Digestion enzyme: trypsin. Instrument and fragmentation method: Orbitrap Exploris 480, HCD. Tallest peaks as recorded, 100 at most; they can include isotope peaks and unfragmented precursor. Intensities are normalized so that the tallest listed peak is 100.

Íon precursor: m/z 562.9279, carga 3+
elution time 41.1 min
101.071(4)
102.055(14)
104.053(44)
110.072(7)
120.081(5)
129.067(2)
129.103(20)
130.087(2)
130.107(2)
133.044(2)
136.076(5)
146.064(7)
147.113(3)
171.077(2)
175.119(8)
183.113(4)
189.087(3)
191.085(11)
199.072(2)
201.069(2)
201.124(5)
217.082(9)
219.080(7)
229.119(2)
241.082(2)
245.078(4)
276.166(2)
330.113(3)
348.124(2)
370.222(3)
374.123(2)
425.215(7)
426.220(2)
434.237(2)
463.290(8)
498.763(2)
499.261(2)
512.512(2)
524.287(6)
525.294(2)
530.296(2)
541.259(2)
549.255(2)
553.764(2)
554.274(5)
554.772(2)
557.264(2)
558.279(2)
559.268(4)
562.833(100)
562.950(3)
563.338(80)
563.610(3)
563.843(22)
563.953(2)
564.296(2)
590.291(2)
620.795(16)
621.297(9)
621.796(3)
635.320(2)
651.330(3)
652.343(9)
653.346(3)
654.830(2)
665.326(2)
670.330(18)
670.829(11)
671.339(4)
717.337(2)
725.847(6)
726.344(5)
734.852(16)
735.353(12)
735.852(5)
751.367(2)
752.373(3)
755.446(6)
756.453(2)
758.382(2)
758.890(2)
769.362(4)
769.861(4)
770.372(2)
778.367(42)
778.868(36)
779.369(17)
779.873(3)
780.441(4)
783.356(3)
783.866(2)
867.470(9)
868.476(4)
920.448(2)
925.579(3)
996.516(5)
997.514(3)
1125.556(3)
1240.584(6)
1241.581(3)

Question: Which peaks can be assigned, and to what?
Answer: 101.071 (immonium Q); 102.055 (immonium E); 104.053 (immonium M); 136.076 (immonium Y); 175.119 (y(1)); 189.087 (internal-SE-28); 191.085 (a(2)); 199.072 (internal-SE-18); 201.069 (b(2)-18); 201.124 (internal-EV-28); 217.082 (internal-SE); 219.080 (b(2)); 229.119 (internal-EV); 245.078 (internal-DE); 330.113 (b(3)-18); 348.124 (b(3)); 374.123 (internal-DEE); 425.215 (y(3)); 426.220 (y(3) 13C); 434.237 (y(7)^2); 498.763 (y(8)^2); 499.261 (y(8)^2 13C); 524.287 (y(4)); 525.294 (y(4) 13C); 554.274 (y(9)-18^2); 554.772 (y(9)-18^2 13C); 620.795 (y(10)^2); 621.297 (y(10)^2 13C); 621.796 (y(10)^2 13C2); 635.320 (y(5)-17); 652.343 (y(5)); 653.346 (y(5) 13C); 670.330 (y(11)^2); 670.829 (y(11)^2 13C); 725.847 (y(12)-18^2); 726.344 (y(12)-18^2 13C); 734.852 (y(12)^2); 735.353 (y(12)^2 13C); 735.852 (y(12)^2 13C2); 769.362 (y(13)-18^2); 769.861 (y(13)-18^2 13C); 778.367 (y(13)^2); 778.868 (y(13)^2 13C); 779.369 (y(13)^2 13C2); 779.873 (y(13)^2 13C3); 780.441 (y(6)); 867.470 (y(7)); 868.476 (y(7) 13C); 996.516 (y(8)); 997.514 (y(8) 13C); 1125.556 (y(9)); 1240.584 (y(10)); 1241.581 (y(10) 13C)

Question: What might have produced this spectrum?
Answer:
1. MSEVDEESKQVSYR [0.99]

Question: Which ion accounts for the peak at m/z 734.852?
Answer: m/z 734.852 is identified as y(12)^2, representing the last 12 residues (EVDEESKQVSYR), charge 2+.

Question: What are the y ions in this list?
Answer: y1, y3, y4, y5, y6, y7, y8, y9, y10, y11, y12 and y13.

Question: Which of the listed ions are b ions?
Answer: b2 and b3.